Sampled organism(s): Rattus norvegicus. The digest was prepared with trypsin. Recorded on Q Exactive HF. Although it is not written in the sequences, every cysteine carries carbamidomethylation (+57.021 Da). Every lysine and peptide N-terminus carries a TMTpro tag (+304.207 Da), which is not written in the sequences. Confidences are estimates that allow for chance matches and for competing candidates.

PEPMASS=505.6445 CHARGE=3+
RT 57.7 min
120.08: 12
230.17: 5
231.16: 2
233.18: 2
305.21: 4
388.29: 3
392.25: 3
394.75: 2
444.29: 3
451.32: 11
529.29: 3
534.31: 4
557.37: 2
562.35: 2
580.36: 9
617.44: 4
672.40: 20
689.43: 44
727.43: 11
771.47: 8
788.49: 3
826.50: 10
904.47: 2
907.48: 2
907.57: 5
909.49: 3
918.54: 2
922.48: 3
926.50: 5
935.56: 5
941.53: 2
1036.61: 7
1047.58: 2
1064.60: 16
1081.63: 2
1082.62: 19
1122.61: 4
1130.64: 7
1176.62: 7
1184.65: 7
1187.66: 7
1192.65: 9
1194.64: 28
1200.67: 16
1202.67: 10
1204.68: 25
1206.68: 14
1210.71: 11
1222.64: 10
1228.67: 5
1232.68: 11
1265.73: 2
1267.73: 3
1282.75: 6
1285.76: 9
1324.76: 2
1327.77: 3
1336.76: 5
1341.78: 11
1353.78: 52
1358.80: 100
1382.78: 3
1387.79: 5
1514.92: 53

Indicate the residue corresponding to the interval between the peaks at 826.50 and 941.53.
Observed 115.03, residue mass 115.03, matched to aspartate (D).

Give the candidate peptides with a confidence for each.
RLDVFEK
Confidence in the match: 0.99
Also possible: n/a

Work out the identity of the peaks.
1514.92,p
689.43,b3
672.40,b3-NH3
1064.60,b6
120.08,F immonium
451.32,y1
727.43,y3
826.50,y4
580.36,y2
771.47,b4-NH3
1036.61,a6
935.56,b5
907.57,a5
305.21,tag ion
788.49,b4
557.37,b2-NH3
562.35,y2-H2O
231.16,b1++
918.54,b5-NH3
941.53,y5
394.75,b4++
1047.58,b6-NH3

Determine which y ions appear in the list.
y1, y2, y3, y4 and y5.

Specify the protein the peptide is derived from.
26S proteasome non-ATPase regulatory subunit 1 (Psmd1, O88761), residues 159 to 165.